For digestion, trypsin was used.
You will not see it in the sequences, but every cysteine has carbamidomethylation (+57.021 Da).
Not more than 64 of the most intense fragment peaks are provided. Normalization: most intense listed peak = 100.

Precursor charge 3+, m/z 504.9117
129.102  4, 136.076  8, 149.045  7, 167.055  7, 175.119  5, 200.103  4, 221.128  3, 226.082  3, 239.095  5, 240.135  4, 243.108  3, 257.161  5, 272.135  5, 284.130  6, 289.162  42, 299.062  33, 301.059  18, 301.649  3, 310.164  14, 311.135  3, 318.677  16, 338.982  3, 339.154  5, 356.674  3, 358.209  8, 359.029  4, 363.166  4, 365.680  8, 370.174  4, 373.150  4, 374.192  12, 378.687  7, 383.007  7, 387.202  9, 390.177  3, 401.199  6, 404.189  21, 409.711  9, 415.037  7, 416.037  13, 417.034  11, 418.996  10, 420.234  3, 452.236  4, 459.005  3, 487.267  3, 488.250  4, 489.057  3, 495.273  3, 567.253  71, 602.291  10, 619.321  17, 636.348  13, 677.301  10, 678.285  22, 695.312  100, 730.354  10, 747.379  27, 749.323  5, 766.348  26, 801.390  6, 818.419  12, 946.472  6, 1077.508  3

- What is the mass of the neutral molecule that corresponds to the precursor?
  The expression (m/z − 1.00728) × 3 evaluates to 1511.713 Da.

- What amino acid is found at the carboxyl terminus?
  Arginine, symbol R.

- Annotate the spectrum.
  175.119 y(1) +R, 289.162 y(2) +N, 404.189 y(3) +D, 567.253 y(4) +Y, 284.130 y(4)++, 695.312 y(5) +Q, 766.348 y(6) +A, 257.161 b(2) +KQ, 358.209 b(3) +T, 619.321 b(5) +FN, 310.164 b(5)++, 747.379 b(6) +Q, 374.192 b(6)++, 818.419 b(7) +A, 409.711 b(7)++, 946.472 b(8) +Q, 272.135 y(2)-NH3, 677.301 y(5)-H2O, 678.285 y(5)-NH3, 339.154 y(5)-H2O++, 749.323 y(6)-NH3, 240.135 b(2)-NH3, 487.267 b(4)-H2O, 488.250 b(4)-NH3, 602.291 b(5)-NH3, 301.649 b(5)-NH3++, 730.354 b(6)-NH3, 365.680 b(6)-NH3++, 801.390 b(7)-NH3, 401.199 b(7)-NH3++, 200.103 internal QA, 243.108 internal NQ, 363.166 internal TFN, 390.177 internal FNQ, 136.076 immonium Y

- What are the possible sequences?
  KQTFNQAQYDNR [almost certain]

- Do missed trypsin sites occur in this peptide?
  Count: 1. Location: after K1.

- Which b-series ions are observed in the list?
  b2, b3, b5, b6, b7 and b8.